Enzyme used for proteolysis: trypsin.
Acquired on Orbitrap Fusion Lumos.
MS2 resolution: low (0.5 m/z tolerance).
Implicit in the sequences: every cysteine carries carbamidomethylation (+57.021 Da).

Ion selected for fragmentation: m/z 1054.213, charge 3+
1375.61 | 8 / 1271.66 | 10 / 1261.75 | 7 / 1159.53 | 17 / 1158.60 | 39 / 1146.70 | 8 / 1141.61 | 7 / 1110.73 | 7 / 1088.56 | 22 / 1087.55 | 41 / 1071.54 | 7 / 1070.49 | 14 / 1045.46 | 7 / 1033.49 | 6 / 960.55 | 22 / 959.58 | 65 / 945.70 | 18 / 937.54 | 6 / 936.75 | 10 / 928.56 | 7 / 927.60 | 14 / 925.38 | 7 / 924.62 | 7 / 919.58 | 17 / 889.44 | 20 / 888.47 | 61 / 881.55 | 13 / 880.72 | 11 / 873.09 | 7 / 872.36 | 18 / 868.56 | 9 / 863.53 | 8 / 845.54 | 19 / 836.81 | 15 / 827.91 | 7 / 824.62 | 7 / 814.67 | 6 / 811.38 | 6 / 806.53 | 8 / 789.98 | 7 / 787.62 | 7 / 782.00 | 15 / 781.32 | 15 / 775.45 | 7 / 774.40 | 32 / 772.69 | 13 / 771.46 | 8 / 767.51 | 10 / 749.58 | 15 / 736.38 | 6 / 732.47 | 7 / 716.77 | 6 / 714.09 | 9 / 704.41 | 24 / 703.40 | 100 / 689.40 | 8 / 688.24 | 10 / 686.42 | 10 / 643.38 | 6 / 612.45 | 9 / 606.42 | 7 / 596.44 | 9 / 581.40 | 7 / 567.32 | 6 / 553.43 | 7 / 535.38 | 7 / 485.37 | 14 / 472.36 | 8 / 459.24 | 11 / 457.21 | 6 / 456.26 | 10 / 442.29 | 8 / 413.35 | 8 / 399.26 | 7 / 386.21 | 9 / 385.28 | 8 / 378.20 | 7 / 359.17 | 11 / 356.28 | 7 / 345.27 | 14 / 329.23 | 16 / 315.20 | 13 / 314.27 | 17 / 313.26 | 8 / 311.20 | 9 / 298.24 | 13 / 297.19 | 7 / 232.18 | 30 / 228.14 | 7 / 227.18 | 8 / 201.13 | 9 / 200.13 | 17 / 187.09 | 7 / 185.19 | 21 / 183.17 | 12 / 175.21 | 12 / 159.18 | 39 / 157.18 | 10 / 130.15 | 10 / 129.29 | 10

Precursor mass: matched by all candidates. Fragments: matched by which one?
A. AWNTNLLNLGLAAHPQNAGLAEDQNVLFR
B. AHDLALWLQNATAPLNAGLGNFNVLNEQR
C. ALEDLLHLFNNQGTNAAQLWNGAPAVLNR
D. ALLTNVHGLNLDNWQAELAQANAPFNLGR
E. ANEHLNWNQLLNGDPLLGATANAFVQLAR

D; ALLTNVHGLNLDNWQAELAQANAPFNLGR. How many b and y ions match? 6 for A, 8 for B, 7 for C, 29 for D and 5 for E.

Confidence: 99%
Annotation: 175.21: y1 | 232.18: y2 | 345.27: y3 | 459.24: y4 | 606.42: y5 | 703.40: y6 | 774.40: y7 | 888.47: y8 | 959.58: y9 | 1087.55: y10 | 1158.60: y11 | 1271.66: y12 | 736.38: y14^2 | 185.19: b2 | 298.24: b3 | 399.26: b4 | 612.45: b6 | 749.58: b7 | 806.53: b8 | 919.58: b9 | 1033.49: b10 | 1146.70: b11 | 1261.75: b12 | 1375.61: b13 | 781.32: b14^2 | 845.54: b15^2 | 945.70: b17^2 | 442.29: y4-17 | 686.42: y6-17 | 1141.61: y11-17 | 732.47: b7-17 | 485.37: a5 | 157.18: a2 or y1-18 | 159.18: Imm-W | 704.41: y6 M+1 | 775.45: y7 M+1 | 889.44: y8 M+1 | 960.55: y9 M+1 | 1088.56: y10 M+1 | 1159.53: y11 M+1